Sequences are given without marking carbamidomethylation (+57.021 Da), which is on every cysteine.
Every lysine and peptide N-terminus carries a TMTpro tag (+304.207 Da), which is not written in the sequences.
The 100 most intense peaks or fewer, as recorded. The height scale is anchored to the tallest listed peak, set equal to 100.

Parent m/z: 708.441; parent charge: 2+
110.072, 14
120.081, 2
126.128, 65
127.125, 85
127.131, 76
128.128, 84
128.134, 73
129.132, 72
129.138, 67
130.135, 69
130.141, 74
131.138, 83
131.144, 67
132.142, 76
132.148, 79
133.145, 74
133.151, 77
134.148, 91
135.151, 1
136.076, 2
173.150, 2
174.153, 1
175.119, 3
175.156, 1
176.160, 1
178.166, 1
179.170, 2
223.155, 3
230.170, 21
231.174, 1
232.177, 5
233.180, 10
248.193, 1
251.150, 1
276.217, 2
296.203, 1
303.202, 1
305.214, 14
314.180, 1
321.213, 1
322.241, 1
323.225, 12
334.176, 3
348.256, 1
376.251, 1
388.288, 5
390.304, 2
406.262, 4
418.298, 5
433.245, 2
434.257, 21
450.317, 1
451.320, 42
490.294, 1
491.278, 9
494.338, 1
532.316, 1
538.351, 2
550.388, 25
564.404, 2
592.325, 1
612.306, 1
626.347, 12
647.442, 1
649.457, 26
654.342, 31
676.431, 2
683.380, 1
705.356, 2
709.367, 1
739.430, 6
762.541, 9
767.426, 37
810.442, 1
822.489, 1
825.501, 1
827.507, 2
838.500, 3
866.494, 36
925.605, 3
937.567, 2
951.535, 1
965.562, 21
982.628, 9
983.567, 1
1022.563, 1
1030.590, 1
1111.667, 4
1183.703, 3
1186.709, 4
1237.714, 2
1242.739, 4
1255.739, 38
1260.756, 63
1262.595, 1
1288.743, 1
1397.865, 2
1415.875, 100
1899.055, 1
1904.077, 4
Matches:
- EGYIVVK [99%]
Chemical formula: C54[13C]14H112N10[15N]4O17; Calculated monoisotopic mass: 1414.8681 Da; Matched intensity: 86%; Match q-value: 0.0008; Species: Python bivittatus; Neutral mass: 1414.867 Da; Residues whose order the peaks leave open: none
Interpreted peaks: 126.128 is tag reporter; 127.125 is tag reporter; 127.131 is tag reporter; 128.128 is tag reporter; 128.134 is tag reporter; 129.132 is tag reporter; 129.138 is tag reporter; 130.135 is tag reporter; 130.141 is tag reporter; 131.138 is tag reporter; 131.144 is tag reporter; 132.142 is tag reporter; 132.148 is tag reporter; 133.145 is tag reporter; 133.151 is tag reporter; 134.148 is tag reporter; 135.151 is tag reporter; 136.076 is imm. Y; 305.214 is cleaved tag; 334.176 is int GYI; 406.262 is a1; 433.245 is int GYIV; 434.257 is b1; 451.320 is y1; 491.278 is b2; 550.388 is y2; 626.347 is a3; 649.457 is y3; 654.342 is b3; 739.430 is a4; 762.541 is y4; 767.426 is b4; 838.500 is a5; 866.494 is b5; 925.605 is y5; 937.567 is a6; 965.562 is b6; 982.628 is y6; 1415.875 is precursor

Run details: Origin (species): Python bivittatus. Sample conditions: material: heart ventricle tissue; mixed: pooled feeding timepoints (TMT multiplex). The peptides result from digestion with trypsin. Tandem mass spectra were obtained on Q Exactive HF-X. Charge deconvolution was applied to those fragments whose charge was readable.